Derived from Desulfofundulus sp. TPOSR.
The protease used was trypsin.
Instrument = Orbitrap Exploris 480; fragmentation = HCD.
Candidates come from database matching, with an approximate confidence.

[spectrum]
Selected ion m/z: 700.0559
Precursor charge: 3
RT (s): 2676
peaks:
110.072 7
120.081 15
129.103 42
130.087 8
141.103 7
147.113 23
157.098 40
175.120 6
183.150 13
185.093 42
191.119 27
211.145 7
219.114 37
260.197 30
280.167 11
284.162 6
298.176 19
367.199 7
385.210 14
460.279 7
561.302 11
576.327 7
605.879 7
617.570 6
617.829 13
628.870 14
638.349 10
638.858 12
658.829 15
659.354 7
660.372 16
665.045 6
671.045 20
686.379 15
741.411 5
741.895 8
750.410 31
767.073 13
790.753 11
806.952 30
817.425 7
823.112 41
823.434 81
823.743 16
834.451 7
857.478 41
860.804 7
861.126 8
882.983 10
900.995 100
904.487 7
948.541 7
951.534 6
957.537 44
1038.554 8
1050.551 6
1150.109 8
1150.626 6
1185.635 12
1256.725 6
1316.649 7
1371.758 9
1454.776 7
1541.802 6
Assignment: SPLSTLQDAEVERVLAELK
Posterior probability: 0.99
Theoretical neutral mass: 2097.1317 Da
Error: +6.7 ppm
Share of listed intensity explained: 55%
Protein: Translation initiation factor IF-2 (infB, A0A1M6B4N7)
Neutral mass: 2097.146 Da
Peak annotations: y1 147.113, y2 260.197, y4 460.279, y11 1256.725, y11 2+ 628.870, y12 1371.758, y12 2+ 686.379, y13 2+ 750.410, y14 2+ 806.952, y15 2+ 857.478, y16 2+ 900.995, y17 2+ 957.537, y18 3+ 671.045, b2 185.093, b3 298.176, b4 385.210, y1-H2O 129.103, y1-NH3 130.087, y13-H2O 2+ 741.411, y13-NH3 2+ 741.895, y17-H2O 2+ 948.541, b3-H2O 280.167, b4-H2O 367.199, a2 157.098, int(PL-CO) 183.150, int(PL) 211.145
Probable second peptide in the scan: AFLPASLVERGYVEDLSKYVGETVR (4+, m/z 700.38): y1 175.120, b2 219.114, y5 561.302, y6 660.372, y7 823.434, y8 951.534